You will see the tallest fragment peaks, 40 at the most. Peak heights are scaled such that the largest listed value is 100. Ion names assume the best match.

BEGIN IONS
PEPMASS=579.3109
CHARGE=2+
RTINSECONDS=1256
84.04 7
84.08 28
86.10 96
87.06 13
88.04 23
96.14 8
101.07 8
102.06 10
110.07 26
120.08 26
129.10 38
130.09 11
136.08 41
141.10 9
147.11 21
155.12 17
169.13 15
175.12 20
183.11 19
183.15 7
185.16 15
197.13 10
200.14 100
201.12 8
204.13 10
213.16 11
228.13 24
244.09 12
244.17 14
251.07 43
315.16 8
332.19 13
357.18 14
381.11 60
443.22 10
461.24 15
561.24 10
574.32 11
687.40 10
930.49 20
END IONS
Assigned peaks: 147.11 y1, 204.13 y2, 332.19 y3, 461.24 y4, 574.32 y5, 687.40 y6, 930.49 y8, 228.13 b2, 129.10 y1-H2O, 130.09 y1-NH3, 315.16 y3-NH3, 443.22 y4-H2O, 87.06 a1, 200.14 a2, 244.09 int NE, 357.18 int INE, 84.04 E-H2O immonium, 84.08 K-NH3 immonium, 86.10 L/I immonium, 101.07 Q immonium, 102.06 E immonium
Ranking:
1. NINELIEQGK | secure, 99%
Mods: none
Molecular formula: C49H84N14O18
Explained intensity: 55%
Residues whose order the peaks leave open: N1-I2, N3-E4

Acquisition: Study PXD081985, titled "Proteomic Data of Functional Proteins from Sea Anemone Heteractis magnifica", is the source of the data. Sample details: organism: Heteractis magnifica; material: tentacle tissue. Digestion protease: trypsin. The mass spectrometer used was Q Exactive, with HCD as the fragmentation method.